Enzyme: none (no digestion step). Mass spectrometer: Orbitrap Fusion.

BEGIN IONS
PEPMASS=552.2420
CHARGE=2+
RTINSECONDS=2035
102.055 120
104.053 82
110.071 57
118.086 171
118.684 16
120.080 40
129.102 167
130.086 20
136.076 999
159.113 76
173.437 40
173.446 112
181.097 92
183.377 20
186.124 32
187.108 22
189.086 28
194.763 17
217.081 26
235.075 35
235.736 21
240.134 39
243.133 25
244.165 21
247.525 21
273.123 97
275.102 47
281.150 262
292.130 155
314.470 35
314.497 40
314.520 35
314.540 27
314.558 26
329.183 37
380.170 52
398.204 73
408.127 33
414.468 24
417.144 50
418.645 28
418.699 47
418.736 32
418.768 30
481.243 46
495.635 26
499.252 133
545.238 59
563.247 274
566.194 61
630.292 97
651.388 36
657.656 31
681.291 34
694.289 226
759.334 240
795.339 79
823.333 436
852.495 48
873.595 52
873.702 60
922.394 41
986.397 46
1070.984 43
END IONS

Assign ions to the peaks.
y1 at 118.09; y2 at 281.15; b3 at 329.18; b5 at 563.25; b6 at 694.29; b7 at 823.33; b8 at 986.40; b2-18 at 240.13; b4-18 at 398.20; b5-64 at 499.25; b5-18 at 545.24; b5-18^2 at 273.12; b6-64 at 630.29; b7-64 at 759.33; b8-64 at 922.39; a7 at 795.34; int SM[Oxidation] at 235.08; int M[Oxidation]ME at 408.13; Imm-E at 102.06; Imm-M at 104.05; Imm-Y at 136.08

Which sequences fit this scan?
KEASM[Oxidation]MEYV
ID confidence: near certain, 98%

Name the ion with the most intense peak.
The m/z 136.076 peak is Imm-Y, meaning the immonium ion of tyrosine.

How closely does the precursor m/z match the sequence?
Calc. m/z 552.2410, error +1.8 ppm.

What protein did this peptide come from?
Cytoplasmic FMR1-interacting protein 1 (CYFIP1, Q7L576), residues 656 to 664.

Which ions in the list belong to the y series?
y1 and y2.